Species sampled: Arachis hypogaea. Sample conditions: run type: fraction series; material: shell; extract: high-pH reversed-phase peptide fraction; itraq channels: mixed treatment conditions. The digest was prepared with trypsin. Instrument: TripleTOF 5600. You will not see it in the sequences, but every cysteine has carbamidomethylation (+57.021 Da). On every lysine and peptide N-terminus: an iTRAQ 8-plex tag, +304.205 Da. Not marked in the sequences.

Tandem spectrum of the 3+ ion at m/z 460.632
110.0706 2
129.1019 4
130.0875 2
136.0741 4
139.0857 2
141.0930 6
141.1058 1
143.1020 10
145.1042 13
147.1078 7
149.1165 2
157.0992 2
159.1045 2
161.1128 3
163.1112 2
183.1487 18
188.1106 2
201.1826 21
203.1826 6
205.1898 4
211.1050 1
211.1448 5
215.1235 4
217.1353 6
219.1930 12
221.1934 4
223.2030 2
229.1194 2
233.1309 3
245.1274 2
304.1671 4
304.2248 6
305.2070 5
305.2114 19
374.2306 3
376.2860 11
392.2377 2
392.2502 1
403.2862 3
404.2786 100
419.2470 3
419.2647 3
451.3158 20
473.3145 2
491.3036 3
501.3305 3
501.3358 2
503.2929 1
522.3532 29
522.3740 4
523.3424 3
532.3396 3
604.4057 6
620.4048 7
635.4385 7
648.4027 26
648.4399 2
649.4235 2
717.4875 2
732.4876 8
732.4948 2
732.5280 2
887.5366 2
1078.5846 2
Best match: VPFPIAK
Assignment confidence: confident, 99%
Modified residues: only the fixed ones; Calculated mass: 1378.8798 Da; Matched intensity: 56%; Bond coverage: 6 of 6; Measured neutral mass: 1378.874 Da
Peaks accounted for: 451.3158 y1 | 522.3532 y2 | 635.4385 y3 | 732.4948 y4 | 404.2786 b1 | 501.3358 b2 | 648.4027 b3 | 376.2860 a1 | 620.4048 a3 | 183.1487 PI-CO internal | 211.1448 PI internal | 217.1353 PF-CO internal | 245.1274 PF internal | 305.2114 tag ion